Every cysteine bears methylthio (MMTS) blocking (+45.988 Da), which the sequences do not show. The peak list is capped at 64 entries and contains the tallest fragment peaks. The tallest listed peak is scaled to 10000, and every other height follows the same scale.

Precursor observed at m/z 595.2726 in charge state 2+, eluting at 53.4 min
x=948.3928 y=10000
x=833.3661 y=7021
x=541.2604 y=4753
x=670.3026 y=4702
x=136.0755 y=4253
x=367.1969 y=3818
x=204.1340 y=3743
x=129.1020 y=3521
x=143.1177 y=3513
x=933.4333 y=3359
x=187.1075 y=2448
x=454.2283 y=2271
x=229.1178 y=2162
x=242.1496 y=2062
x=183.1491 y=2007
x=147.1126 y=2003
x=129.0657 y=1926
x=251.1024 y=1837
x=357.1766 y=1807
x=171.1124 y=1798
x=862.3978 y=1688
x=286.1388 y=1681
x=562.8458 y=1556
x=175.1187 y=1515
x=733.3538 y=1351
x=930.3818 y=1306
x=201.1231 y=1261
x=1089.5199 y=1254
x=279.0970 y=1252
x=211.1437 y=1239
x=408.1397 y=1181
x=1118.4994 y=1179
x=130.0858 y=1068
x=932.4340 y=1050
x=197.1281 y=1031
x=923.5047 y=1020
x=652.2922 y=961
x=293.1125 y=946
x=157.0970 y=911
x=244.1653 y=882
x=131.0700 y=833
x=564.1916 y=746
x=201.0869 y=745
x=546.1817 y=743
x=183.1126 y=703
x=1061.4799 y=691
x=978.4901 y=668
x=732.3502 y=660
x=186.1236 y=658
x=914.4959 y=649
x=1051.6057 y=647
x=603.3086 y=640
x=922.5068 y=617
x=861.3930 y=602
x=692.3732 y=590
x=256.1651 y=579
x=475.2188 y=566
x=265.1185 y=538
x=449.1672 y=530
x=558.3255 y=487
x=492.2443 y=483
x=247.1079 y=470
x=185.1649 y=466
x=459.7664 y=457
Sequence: AGLDYESSYGK - 99%
Mods: none
Formula: C52H76N12O20
Calculated mass: 1188.5299 Da
Matched intensity: 71%
Bonds covered: 10 of 10
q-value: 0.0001
Observed mass: 1188.531 Da
Peak labels:
x=948.3928 y=10000 "y8"
x=833.3661 y=7021 "y7"
x=541.2604 y=4753 "y5"
x=670.3026 y=4702 "y6"
x=136.0755 y=4253 "Imm-Y"
x=367.1969 y=3818 "y3"
x=204.1340 y=3743 "y2"
x=129.1020 y=3521 "y1-H2O"
x=143.1177 y=3513 "internal GL-CO"
x=933.4333 y=3359 "unassigned"
x=187.1075 y=2448 "y2-NH3"
x=454.2283 y=2271 "y4"
x=229.1178 y=2162 "internal LD"
x=242.1496 y=2062 "b3"
x=183.1491 y=2007 "unassigned"
x=147.1126 y=2003 "y1"
x=129.0657 y=1926 "b2"
x=251.1024 y=1837 "internal SY"
x=357.1766 y=1807 "b4"
x=171.1124 y=1798 "internal GL"
x=862.3978 y=1688 "unassigned"
x=286.1388 y=1681 "internal GLD"
x=562.8458 y=1556 "unassigned"
x=175.1187 y=1515 "unassigned"
x=733.3538 y=1351 "unassigned"
x=930.3818 y=1306 "y8-H2O"
x=201.1231 y=1261 "internal LD-CO"
x=1089.5199 y=1254 "unassigned"
x=279.0970 y=1252 "internal DY"
x=211.1437 y=1239 "unassigned"
x=408.1397 y=1181 "internal DYE"
x=1118.4994 y=1179 "y10"
x=130.0858 y=1068 "y1-NH3"
x=932.4340 y=1050 "unassigned"
x=197.1281 y=1031 "unassigned"
x=923.5047 y=1020 "unassigned"
x=652.2922 y=961 "y6-H2O"
x=293.1125 y=946 "internal YE"
x=157.0970 y=911 "unassigned"
x=244.1653 y=882 "unassigned"
x=131.0700 y=833 "unassigned"
x=564.1916 y=746 "unassigned"
x=201.0869 y=745 "unassigned"
x=546.1817 y=743 "unassigned"
x=183.1126 y=703 "unassigned"
x=1061.4799 y=691 "y9"
x=978.4901 y=668 "unassigned"
x=732.3502 y=660 "unassigned"
x=186.1236 y=658 "y2-H2O"
x=914.4959 y=649 "unassigned"
x=1051.6057 y=647 "unassigned"
x=603.3086 y=640 "unassigned"
x=922.5068 y=617 "unassigned"
x=861.3930 y=602 "unassigned"
x=692.3732 y=590 "unassigned"
x=256.1651 y=579 "unassigned"
x=475.2188 y=566 "unassigned"
x=265.1185 y=538 "internal YE-CO"
x=449.1672 y=530 "unassigned"
x=558.3255 y=487 "unassigned"
x=492.2443 y=483 "unassigned"
x=247.1079 y=470 "unassigned"
x=185.1649 y=466 "unassigned"
x=459.7664 y=457 "unassigned"

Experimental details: Organism(s): Marchantia polymorpha. The digesting enzyme was trypsin. The measurements used Orbitrap Exploris 480 as the mass spectrometer and HCD for fragmentation.